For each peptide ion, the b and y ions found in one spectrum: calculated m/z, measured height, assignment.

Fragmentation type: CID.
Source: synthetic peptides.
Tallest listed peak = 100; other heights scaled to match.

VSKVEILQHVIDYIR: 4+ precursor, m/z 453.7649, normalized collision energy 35
ion at 315.203, 3 "b3+"
ion at 328.703, 1 "b6++"
ion at 340.192, 1 "y5++"
ion at 345.538, 2 "b9+++"
ion at 378.561, 5 "b10+++"
ion at 386.221, 3 "y9+++"
ion at 416.255, 1 "b11+++"
ion at 423.915, 1 "y10+++"
ion at 466.930, 3 "y11+++"
ion at 508.952, 2 "b13+++"
ion at 517.803, 12 "b9++"
ion at 522.285, 3 "y8++"
ion at 542.651, 6 "y13+++"
ion at 543.314, 5 "b5+"
ion at 566.293, 8 "y4+"
ion at 567.338, 4 "b10++"
ion at 571.661, 100 "y14+++"
ion at 578.827, 7 "y9++"
ion at 635.369, 2 "y10++"
ion at 656.398, 2 "b6+"
ion at 679.377, 7 "y5+"
ion at 681.393, 2 "b12++"
ion at 749.425, 1 "y12++"

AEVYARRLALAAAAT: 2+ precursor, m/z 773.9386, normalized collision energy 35
ion at 300.155, 2 "b3+"
ion at 423.733, 4 "b7++"
ion at 463.219, 2 "b4+"
ion at 480.275, 2 "b8++"
ion at 507.314, 20 "y10++"
ion at 515.793, 7 "b9++"
ion at 517.298, 1 "y6+"
ion at 534.256, 2 "b5+"
ion at 542.833, 16 "y11++"
ion at 572.335, 9 "b10++"
ion at 588.335, 2 "y7+"
ion at 607.854, 16 "b11++"
ion at 624.365, 6 "y12++"
ion at 643.372, 48 "b12++"
ion at 673.899, 100 "y13++"
ion at 678.891, 31 "b13++"
ion at 690.357, 6 "b6+"
ion at 714.410, 41 "b14++"
ion at 738.420, 7 "y14++"
ion at 846.458, 4 "b7+"
ion at 857.520, 10 "y9+"
ion at 959.542, 2 "b8+"
ion at 1013.621, 22 "y10+"
ion at 1030.579, 2 "b9+"
ion at 1084.659, 4 "y11+"

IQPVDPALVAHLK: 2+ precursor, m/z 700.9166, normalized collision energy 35
ion at 242.150, 7 "b2+"
ion at 468.293, 2 "y4+"
ion at 482.285, 1 "y9++"
ion at 553.298, 3 "b5+"
ion at 567.361, 1 "y5+"
ion at 580.345, 100 "y11++"
ion at 644.375, 1 "y12++"
ion at 848.535, 12 "y8+"
ion at 963.562, 6 "y9+"
ion at 1159.683, 51 "y11+"

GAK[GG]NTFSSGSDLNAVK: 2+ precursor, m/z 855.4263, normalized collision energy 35
ion at 246.181, 2 "y2+"
ion at 317.218, 6 "y3+"
ion at 371.204, 30 "b3+"
ion at 431.261, 10 "y4+"
ion at 485.247, 10 "b4+"
ion at 526.244, 1 "b10++"
ion at 544.345, 24 "y5+"
ion at 586.294, 15 "b5+"
ion at 659.372, 13 "y6+"
ion at 670.328, 2 "y13++"
ion at 697.321, 5 "b13++"
ion at 733.363, 37 "b6+"
ion at 746.404, 13 "y7+"
ion at 782.374, 10 "b15++"
ion at 791.397, 59 "y14++"
ion at 803.426, 55 "y8+"
ion at 820.395, 23 "b7+"
ion at 826.916, 11 "y15++"
ion at 890.458, 53 "y9+"
ion at 907.427, 14 "b8+"
ion at 964.448, 4 "b9+"
ion at 977.490, 100 "y10+"
ion at 1051.480, 5 "b10+"
ion at 1124.558, 67 "y11+"
ion at 1166.507, 14 "b11+"
ion at 1225.606, 40 "y12+"
ion at 1279.591, 11 "b12+"
ion at 1339.649, 49 "y13+"
ion at 1393.634, 8 "b13+"
ion at 1464.671, 9 "b14+"
ion at 1563.740, 15 "b15+"

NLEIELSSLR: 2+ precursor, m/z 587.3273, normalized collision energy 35
ion at 175.119, 2 "y1+"
ion at 228.134, 44 "b2+"
ion at 288.203, 8 "y2+"
ion at 357.177, 47 "b3+"
ion at 375.235, 42 "y3+"
ion at 462.267, 45 "y4+"
ion at 470.261, 35 "b4+"
ion at 473.764, 3 "y8++"
ion at 530.306, 7 "y9++"
ion at 575.351, 31 "y5+"
ion at 599.304, 12 "b5+"
ion at 704.394, 73 "y6+"
ion at 712.388, 25 "b6+"
ion at 799.420, 27 "b7+"
ion at 817.478, 93 "y7+"
ion at 886.452, 3 "b8+"
ion at 946.520, 100 "y8+"
ion at 999.536, 3 "b9+"

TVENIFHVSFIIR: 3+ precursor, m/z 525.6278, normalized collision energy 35
ion at 201.123, 7 "b2+"
ion at 436.261, 2 "y7++"
ion at 470.748, 1 "b8++"
ion at 509.795, 6 "y8++"
ion at 514.264, 3 "b9++"
ion at 548.355, 2 "y4+"
ion at 566.337, 1 "y9++"
ion at 623.359, 9 "y10++"
ion at 635.388, 2 "y5+"
ion at 644.340, 2 "b11++"
ion at 687.880, 100 "y11++"
ion at 737.414, 4 "y12++"

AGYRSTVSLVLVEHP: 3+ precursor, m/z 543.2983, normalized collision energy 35
ion at 253.130, 2 "y2+"
ion at 297.666, 1 "y5++"
ion at 347.200, 5 "y6++"
ion at 382.172, 10 "y3+"
ion at 403.742, 2 "y7++"
ion at 411.709, 14 "b8++"
ion at 447.258, 7 "y8++"
ion at 448.230, 2 "b4+"
ion at 468.251, 48 "b9++"
ion at 481.241, 34 "y4+"
ion at 496.792, 6 "y9++"
ion at 517.785, 55 "b10++"
ion at 535.262, 23 "b5+"
ion at 574.327, 36 "b11++"
ion at 594.325, 31 "y5+"
ion at 623.861, 16 "b12++"
ion at 688.383, 9 "b13++"
ion at 693.393, 12 "y6+"
ion at 735.378, 3 "b7+"
ion at 756.912, 100 "b14++"
ion at 822.410, 1 "b8+"
ion at 893.509, 2 "y8+"
ion at 935.495, 5 "b9+"
ion at 1034.563, 2 "b10+"

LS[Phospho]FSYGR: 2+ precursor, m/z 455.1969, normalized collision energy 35
ion at 175.119, 3 "y1+"
ion at 232.140, 16 "y2+"
ion at 281.090, 49 "b2+"
ion at 315.156, 14 "y5++"
ion at 395.204, 29 "y3+"
ion at 398.655, 27 "y6++"
ion at 428.158, 7 "b3+"
ion at 482.236, 60 "y4+"
ion at 515.190, 3 "b4+"
ion at 629.304, 100 "y5+"
ion at 678.253, 2 "b5+"
ion at 735.275, 1 "b6+"
ion at 796.303, 26 "y6+"

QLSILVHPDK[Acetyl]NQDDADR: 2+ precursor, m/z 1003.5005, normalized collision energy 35
ion at 361.183, 10 "y3+"
ion at 476.210, 17 "y4+"
ion at 555.350, 1 "b5+"
ion at 591.237, 3 "y5+"
ion at 608.265, 2 "y10++"
ion at 644.356, 3 "b11++"
ion at 654.419, 2 "b6+"
ion at 676.795, 13 "y11++"
ion at 719.295, 1 "y6+"
ion at 726.329, 5 "y12++"
ion at 765.899, 3 "b13++"
ion at 782.871, 8 "y13++"
ion at 791.477, 17 "b7+"
ion at 833.338, 5 "y7+"
ion at 839.413, 6 "y14++"
ion at 882.929, 12 "y15++"
ion at 888.530, 3 "b8+"
ion at 939.471, 7 "y16++"
ion at 1003.444, 1 "y8+"
ion at 1118.471, 7 "y9+"
ion at 1173.663, 2 "b10+"
ion at 1215.524, 100 "y10+"
ion at 1352.583, 68 "y11+"
ion at 1451.651, 11 "y12+"
ion at 1530.791, 5 "b13+"
ion at 1564.735, 4 "y13+"
ion at 1645.818, 4 "b14+"
ion at 1831.882, 4 "b16+"

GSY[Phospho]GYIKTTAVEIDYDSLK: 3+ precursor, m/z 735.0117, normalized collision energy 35
ion at 260.197, 2 "y2+"
ion at 313.163, 3 "y5++"
ion at 347.229, 13 "y3+"
ion at 370.677, 3 "y6++"
ion at 388.090, 5 "b3+"
ion at 427.219, 7 "y7++"
ion at 445.112, 5 "b4+"
ion at 462.256, 21 "y4+"
ion at 475.705, 3 "b8++"
ion at 491.740, 5 "y8++"
ion at 526.228, 7 "b9++"
ion at 541.274, 16 "y9++"
ion at 561.747, 6 "b10++"
ion at 576.793, 6 "y10++"
ion at 608.175, 8 "b5+"
ion at 611.281, 20 "b11++"
ion at 625.319, 42 "y5+"
ion at 627.317, 5 "y11++"
ion at 675.802, 38 "b12++"
ion at 677.840, 13 "y12++"
ion at 721.259, 19 "b6+"
ion at 740.346, 31 "y6+"
ion at 789.858, 19 "b14++"
ion at 798.430, 8 "y14++"
ion at 849.354, 7 "b7+"
ion at 853.430, 100 "y7+"
ion at 871.390, 2 "b15++"
ion at 879.962, 8 "y15++"
ion at 908.472, 13 "y16++"
ion at 928.903, 10 "b16++"
ion at 950.402, 4 "b8+"
ion at 972.419, 2 "b17++"
ion at 982.473, 93 "y8+"
ion at 1028.961, 6 "b18++"
ion at 1029.987, 16 "y17++"
ion at 1051.450, 4 "b9+"
ion at 1081.541, 33 "y9+"
ion at 1122.487, 15 "b10+"
ion at 1152.578, 14 "y10+"
ion at 1221.555, 10 "b11+"
ion at 1253.626, 3 "y11+"
ion at 1350.598, 7 "b12+"
ion at 1354.674, 2 "y12+"

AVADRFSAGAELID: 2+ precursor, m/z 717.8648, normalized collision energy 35
ion at 247.129, 6 "y2+"
ion at 357.177, 2 "b4+"
ion at 360.213, 2 "y3+"
ion at 438.222, 1 "b9++"
ion at 473.741, 3 "b10++"
ion at 489.255, 10 "y4+"
ion at 513.278, 4 "b5+"
ion at 538.262, 19 "b11++"
ion at 539.780, 1 "y10++"
ion at 560.293, 2 "y5+"
ion at 594.804, 100 "b12++"
ion at 597.293, 2 "y11++"
ion at 617.314, 6 "y6+"
ion at 632.812, 6 "y12++"
ion at 651.346, 50 "b13++"
ion at 660.346, 18 "b6+"
ion at 682.346, 8 "y13++"
ion at 688.351, 10 "y7+"
ion at 747.378, 9 "b7+"
ion at 775.383, 9 "y8+"
ion at 818.416, 11 "b8+"
ion at 875.437, 6 "b9+"
ion at 922.452, 3 "y9+"
ion at 946.474, 24 "b10+"
ion at 1075.517, 19 "b11+"
ion at 1078.553, 1 "y10+"
ion at 1188.601, 30 "b12+"
ion at 1193.580, 1 "y11+"
ion at 1264.617, 1 "y12+"

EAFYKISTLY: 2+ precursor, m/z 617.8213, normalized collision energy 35
ion at 182.081, 28 "y1+"
ion at 201.087, 7 "b2+"
ion at 295.165, 41 "y2+"
ion at 348.155, 9 "b3+"
ion at 396.213, 20 "y3+"
ion at 420.219, 1 "b7++"
ion at 444.247, 6 "y7++"
ion at 470.742, 10 "b8++"
ion at 483.245, 42 "y4+"
ion at 511.219, 18 "b4+"
ion at 517.781, 70 "y8++"
ion at 527.284, 100 "b9++"
ion at 553.300, 21 "y9++"
ion at 596.329, 73 "y5+"
ion at 639.314, 7 "b5+"
ion at 724.424, 60 "y6+"
ion at 752.398, 12 "b6+"
ion at 839.430, 7 "b7+"
ion at 887.487, 39 "y7+"
ion at 940.477, 22 "b8+"
ion at 1034.556, 32 "y8+"
ion at 1053.562, 44 "b9+"
ion at 1105.593, 3 "y9+"

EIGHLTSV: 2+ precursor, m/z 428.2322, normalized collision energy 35
ion at 205.118, 95 "y2+"
ion at 243.134, 5 "b2+"
ion at 306.166, 8 "y3+"
ion at 369.693, 33 "b7++"
ion at 419.250, 100 "y4+"
ion at 550.298, 5 "b5+"
ion at 613.330, 31 "y6+"
ion at 651.346, 21 "b6+"
ion at 738.378, 21 "b7+"

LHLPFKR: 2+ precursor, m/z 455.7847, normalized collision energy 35
ion at 175.119, 7 "y1+"
ion at 251.150, 73 "b2+"
ion at 304.681, 1 "b5++"
ion at 330.713, 1 "y5++"
ion at 364.234, 73 "b3+"
ion at 368.729, 2 "b6++"
ion at 399.243, 39 "y6++"
ion at 450.282, 1 "y3+"
ion at 547.335, 100 "y4+"
ion at 608.355, 1 "b5+"
ion at 660.419, 90 "y5+"
ion at 736.450, 3 "b6+"